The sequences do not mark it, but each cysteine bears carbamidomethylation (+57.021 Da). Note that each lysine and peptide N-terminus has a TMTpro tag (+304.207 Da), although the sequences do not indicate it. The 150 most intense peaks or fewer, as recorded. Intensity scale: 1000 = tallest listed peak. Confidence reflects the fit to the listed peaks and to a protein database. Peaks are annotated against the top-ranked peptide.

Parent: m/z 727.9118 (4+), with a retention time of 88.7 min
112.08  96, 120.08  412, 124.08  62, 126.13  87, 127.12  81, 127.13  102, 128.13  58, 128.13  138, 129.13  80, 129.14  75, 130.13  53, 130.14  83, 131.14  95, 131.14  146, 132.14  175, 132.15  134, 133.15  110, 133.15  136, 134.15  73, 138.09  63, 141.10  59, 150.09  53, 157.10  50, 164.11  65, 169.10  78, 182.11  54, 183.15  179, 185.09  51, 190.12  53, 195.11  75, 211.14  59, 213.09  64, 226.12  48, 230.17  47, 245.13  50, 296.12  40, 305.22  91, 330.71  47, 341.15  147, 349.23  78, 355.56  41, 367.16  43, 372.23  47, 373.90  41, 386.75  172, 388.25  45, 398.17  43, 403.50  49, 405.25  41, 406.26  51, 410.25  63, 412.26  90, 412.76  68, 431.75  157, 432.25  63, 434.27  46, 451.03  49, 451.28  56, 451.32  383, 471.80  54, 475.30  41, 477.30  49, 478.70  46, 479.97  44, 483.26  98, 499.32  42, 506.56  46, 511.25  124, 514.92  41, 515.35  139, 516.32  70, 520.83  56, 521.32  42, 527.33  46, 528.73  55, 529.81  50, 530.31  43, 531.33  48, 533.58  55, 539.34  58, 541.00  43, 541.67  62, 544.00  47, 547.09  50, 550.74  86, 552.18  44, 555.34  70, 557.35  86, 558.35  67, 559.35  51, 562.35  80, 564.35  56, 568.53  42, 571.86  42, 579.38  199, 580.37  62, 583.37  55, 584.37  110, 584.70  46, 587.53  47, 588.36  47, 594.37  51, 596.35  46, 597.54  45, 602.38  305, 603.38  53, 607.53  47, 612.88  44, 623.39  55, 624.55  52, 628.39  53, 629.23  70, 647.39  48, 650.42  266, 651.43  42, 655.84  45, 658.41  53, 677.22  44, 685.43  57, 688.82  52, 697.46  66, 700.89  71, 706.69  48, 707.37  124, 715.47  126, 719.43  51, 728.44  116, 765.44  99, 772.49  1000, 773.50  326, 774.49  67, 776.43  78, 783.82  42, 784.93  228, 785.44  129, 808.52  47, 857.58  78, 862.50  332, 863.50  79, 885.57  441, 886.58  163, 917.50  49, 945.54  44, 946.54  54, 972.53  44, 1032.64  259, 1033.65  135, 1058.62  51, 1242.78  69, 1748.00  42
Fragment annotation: y_1 +K at 451.32 | y_2 +Q at 579.38 | y_3 +A at 650.42 | y_4 +D at 765.44 | y_5 +P at 862.50 | y_5^2 at 431.75 | b_2 +PI at 515.35 | b_3 +S at 602.38 | b_4 +L at 715.47 | b_5 +G at 772.49 | b_6 +I at 885.57 | b_7 +F at 1032.64 | b_9 +PL at 1242.78 | y_2-NH3 at 562.35 | y_6-H3PO4 at 945.54 | y_7-H3PO4 at 1058.62 | y_7-H3PO4^2 at 529.81 | y_11-H3PO4^2 at 700.89 | y_13-H3PO4^2 at 784.93 | b_3-H2O at 584.37 | b_4-H2O at 697.46 | a_6 at 857.58 | int PA-CO at 141.10 | int PA at 169.10 | int PL-CO at 183.15 | int PD-CO at 185.09 | int PL at 211.14 | int PD at 213.09 | int PAG at 226.12 | int FP at 245.13 | int PAGD at 341.15 | int PAGDG at 398.17 | int PAGDGL at 511.25 | immonium F at 120.08 | intact tag at 305.22 | reporter at 126.13 | reporter at 127.12 | reporter at 127.13 | reporter at 128.13 | reporter at 128.13 | reporter at 129.13 | reporter at 129.14 | reporter at 130.13 | reporter at 130.14 | reporter at 131.14 | reporter at 131.14 | reporter at 132.14 | reporter at 132.15 | reporter at 133.15 | reporter at 133.15 | reporter at 134.15 | y_5^2 M+1 at 432.25 | y_7-H3PO4^2 M+1 at 530.31 | y_2 M+1 at 580.37 | b_3 M+1 at 603.38 | y_3 M+1 at 651.43 | b_5 M+1 at 773.50 | y_13-H3PO4^2 M+1 at 785.44 | y_5 M+1 at 863.50 | b_6 M+1 at 886.58 | b_7 M+1 at 1033.65
Best match: PISLGIFPLPAGDGLLT(+79.97)PDAQK (prob. 99%)
PTMs: phosphorylation on T17
Share of listed intensity explained: 63%
Measured neutral mass: 2907.618 Da

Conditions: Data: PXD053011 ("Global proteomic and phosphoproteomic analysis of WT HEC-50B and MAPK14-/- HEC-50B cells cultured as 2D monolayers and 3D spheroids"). The sample originates from Homo sapiens. Recorded for this sample: strain: HEC-50B; material: cells; time: 12 days culture; extract: phosphopeptides (Fe-NTA enrichment); mixed conditions: wild type and MAPK14 knockout, 2D monolayer and 3D spheroid; fraction: 3. Proteins were digested with trypsin. Acquisition: HCD on Orbitrap Exploris 480.